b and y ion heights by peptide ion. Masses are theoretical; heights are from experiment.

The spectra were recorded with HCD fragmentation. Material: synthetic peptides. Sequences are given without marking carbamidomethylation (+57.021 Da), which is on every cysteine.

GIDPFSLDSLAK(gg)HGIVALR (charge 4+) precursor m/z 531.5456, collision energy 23
171.113 12 (b2)
286.140 9 (b3)
426.926 1 (y11^3)
458.309 1 (y4)
504.309 1 (y8^2)
539.828 4 (y9^2)
580.997 4 (y15^3)
596.370 2 (y10^2)
613.348 50 (y16^3)
639.886 4 (y11^2)
651.690 100 (y17^3)
697.399 6 (y12^2)
753.941 3 (y13^2)
797.457 7 (y14^2)
870.991 3 (y15^2)

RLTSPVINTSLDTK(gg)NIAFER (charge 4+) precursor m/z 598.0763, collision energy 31
175.119 11 (y1)
226.119 2 (y3^2)
278.166 10 (b5^2)
304.162 8 (y2)
327.700 2 (b6^2)
384.242 2 (b7^2)
441.264 3 (b8^2)
451.230 23 (y3)
458.272 32 (b4)
491.788 5 (b9^2)
496.270 3 (y7^2)
522.267 56 (y4)
546.793 7 (y8^2)
604.307 6 (y9^2)
635.351 13 (y5)
654.393 100 (b6)
660.849 9 (y10^2)
704.365 16 (y11^2)
749.394 23 (y6)
754.889 14 (y12^2)
767.477 23 (b7)
811.910 12 (y13^2)
868.452 4 (y14^2)
881.520 7 (b8)
982.568 3 (b9)
991.532 6 (y7)
1092.580 8 (y8)
1207.607 9 (y9)

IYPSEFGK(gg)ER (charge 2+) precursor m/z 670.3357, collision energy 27
277.155 6 (b2)
532.262 100 (y8^2)
603.321 5 (y4)
613.794 9 (y9^2)
750.389 7 (y5)
879.432 6 (y6)
966.464 8 (y7)
1063.517 35 (y8)

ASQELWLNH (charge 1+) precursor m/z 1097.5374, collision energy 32
156.077 83 (y1)
159.076 6 (b2)
270.120 100 (y2)
287.135 21 (b3)
383.204 57 (y3)
416.178 98 (b4)
529.262 75 (b5)
569.283 62 (y4)
682.367 13 (y5)
715.341 58 (b6)
811.410 9 (y6)
828.425 32 (b7)

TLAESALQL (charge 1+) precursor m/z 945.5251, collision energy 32
132.102 4 (y1)
215.139 70 (b2)
260.160 47 (y2)
286.176 72 (b3)
373.245 12 (y3)
415.219 46 (b4)
502.251 35 (b5)
531.314 5 (y5)
573.288 100 (b6)
686.372 35 (b7)
814.430 7 (b8)

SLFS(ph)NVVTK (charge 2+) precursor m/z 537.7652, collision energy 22
147.113 17 (y1)
201.123 64 (b2)
248.160 32 (y2)
347.229 13 (y3)
348.192 8 (b3)
437.707 65 (y7^2)
446.297 5 (y4)
494.249 10 (y8^2)
560.340 3 (y5)
727.339 27 (y6)
827.370 8 (b7)
874.407 100 (y7)
928.418 5 (b8)

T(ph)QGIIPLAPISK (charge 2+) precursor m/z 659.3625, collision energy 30
147.113 3 (y1)
234.145 8 (y2)
310.080 3 (b2)
363.231 7 (y7^2)
367.101 1 (b3)
419.773 1 (y8^2)
444.282 28 (y4)
480.185 3 (b4)
515.319 8 (y5)
568.856 2 (y11^2)
628.403 1 (y6)
725.456 100 (y7)
838.540 39 (y8)
951.624 34 (y9)
1008.645 23 (y10)
1136.704 3 (y11)

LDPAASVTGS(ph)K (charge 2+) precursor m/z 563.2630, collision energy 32
147.113 20 (y1)
229.118 57 (b2)
326.171 7 (b3)
397.208 7 (b4)
449.208 100 (y9^2)
468.245 9 (b5)
472.180 21 (y4)
571.249 11 (y5)
654.346 7 (b7)
658.281 37 (y6)
729.318 56 (y7)
897.408 80 (y9)
1012.435 7 (y10)

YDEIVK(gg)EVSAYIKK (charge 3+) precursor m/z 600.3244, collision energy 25
147.113 8 (y1)
275.208 4 (y2)
279.098 36 (b2)
355.216 3 (y6^2)
388.292 3 (y3)
404.750 5 (y7^2)
408.140 21 (b3)
496.240 4 (b7^2)
521.224 11 (b4)
551.355 7 (y4)
590.340 23 (y9^2)
620.293 10 (b5)
622.392 8 (y5)
639.874 44 (y10^2)
696.417 33 (y11^2)
709.424 46 (y6)
760.938 89 (y12^2)
808.493 11 (y7)
818.451 100 (y13^2)
937.535 12 (y8)
991.473 12 (b7)
1179.673 3 (y9)

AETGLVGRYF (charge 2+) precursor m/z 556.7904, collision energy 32
166.086 11 (y1)
201.087 47 (b2)
302.135 6 (b3)
329.150 8 (y2)
359.156 8 (b4)
377.716 2 (y6^2)
456.751 1 (y8^2)
472.240 8 (b5)
485.251 4 (y3)
542.272 89 (y4)
571.309 1 (b6)
641.341 100 (y5)
754.425 27 (y6)
784.431 4 (b8)
811.446 62 (y7)
912.494 75 (y8)
947.495 1 (b9)
1041.536 2 (y9)